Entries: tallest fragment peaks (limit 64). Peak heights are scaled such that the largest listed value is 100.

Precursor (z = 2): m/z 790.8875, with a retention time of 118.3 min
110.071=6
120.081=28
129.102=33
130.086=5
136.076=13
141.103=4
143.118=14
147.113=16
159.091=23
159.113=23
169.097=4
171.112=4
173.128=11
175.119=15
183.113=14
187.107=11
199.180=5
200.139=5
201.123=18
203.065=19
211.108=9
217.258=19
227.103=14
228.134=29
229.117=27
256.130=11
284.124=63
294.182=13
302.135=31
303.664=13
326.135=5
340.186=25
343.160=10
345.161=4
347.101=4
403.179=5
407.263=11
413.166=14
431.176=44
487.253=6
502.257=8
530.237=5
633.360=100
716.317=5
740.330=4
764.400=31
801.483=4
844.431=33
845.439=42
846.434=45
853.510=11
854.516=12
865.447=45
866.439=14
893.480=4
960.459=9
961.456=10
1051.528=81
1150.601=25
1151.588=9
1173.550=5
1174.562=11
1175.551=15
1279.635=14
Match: DSVEVWTMPELFK (prob. 99%)
Mods: none; Formula: C73H109N15O22S; Explained intensity: 64%; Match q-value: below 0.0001; Protein: 4-alpha-glucanotransferase (malQ, A0AAX1K2T7); Location: 224-236
Fragment assignments:
y1: 147.113
y2: 294.182
y3: 407.263
y5: 633.360
y6: 764.400
y7: 865.447
y8: 1051.528
y9: 1150.601
y10: 1279.635
b2: 203.065
b3: 302.135
b4: 431.176
b5: 530.237
b6: 716.317
y1-H2O: 129.102
y1-NH3: 130.086
b3-H2O: 284.124
b4-H2O: 413.166
a4: 403.179
int SV-CO: 159.113
int SV-H2O: 169.097
int SV: 187.107
int VE-CO: 201.123
int VE-H2O: 211.108
int PE: 227.103
int VE: 229.117
int PEL: 340.186
int PELF: 487.253
imm F: 120.081
imm W: 159.091

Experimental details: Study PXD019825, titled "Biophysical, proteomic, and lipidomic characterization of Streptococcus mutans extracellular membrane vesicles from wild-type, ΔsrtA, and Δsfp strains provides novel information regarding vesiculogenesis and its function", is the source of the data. The sample analysed here came from Streptococcus mutans serotype C. Conditions of this sample: material: cytoplasmic membrane; medium: Terleckyj defined medium; genotype: wild type. For digestion, trypsin was used. Tandem mass spectra were obtained on Q Exactive HF.